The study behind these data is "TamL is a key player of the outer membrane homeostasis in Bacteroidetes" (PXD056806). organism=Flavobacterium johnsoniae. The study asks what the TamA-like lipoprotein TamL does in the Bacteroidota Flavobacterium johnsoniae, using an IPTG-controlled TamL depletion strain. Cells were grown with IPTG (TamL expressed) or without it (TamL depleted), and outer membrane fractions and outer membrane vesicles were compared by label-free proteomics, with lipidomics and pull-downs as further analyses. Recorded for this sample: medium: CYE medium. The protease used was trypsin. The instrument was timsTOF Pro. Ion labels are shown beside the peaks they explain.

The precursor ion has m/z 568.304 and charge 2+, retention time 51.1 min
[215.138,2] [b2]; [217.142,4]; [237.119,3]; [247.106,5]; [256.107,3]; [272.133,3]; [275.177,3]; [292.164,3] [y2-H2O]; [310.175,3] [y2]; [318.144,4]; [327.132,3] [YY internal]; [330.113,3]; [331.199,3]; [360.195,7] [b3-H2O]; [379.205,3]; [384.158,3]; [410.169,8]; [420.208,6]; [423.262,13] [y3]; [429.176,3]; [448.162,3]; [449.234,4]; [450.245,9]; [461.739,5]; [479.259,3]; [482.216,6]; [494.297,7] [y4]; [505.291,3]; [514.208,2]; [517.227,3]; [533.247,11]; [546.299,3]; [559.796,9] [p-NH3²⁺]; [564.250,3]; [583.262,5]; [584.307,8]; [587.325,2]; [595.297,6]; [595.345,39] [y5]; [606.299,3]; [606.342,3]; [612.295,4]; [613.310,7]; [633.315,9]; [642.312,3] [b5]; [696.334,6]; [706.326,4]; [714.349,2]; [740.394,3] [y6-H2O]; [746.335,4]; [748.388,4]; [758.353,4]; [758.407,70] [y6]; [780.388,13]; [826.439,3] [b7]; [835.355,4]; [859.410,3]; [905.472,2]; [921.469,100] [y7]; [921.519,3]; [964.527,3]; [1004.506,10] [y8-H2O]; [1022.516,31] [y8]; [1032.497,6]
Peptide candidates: {"ITYYTALYK": "99%"}
Calculated mass: 1134.5961 Da
Source protein: Outer membrane protein TolC (SAMN05444388_102476, A0A1M5JCZ8)
Residues: 146-154
Observed mass: 1134.593 Da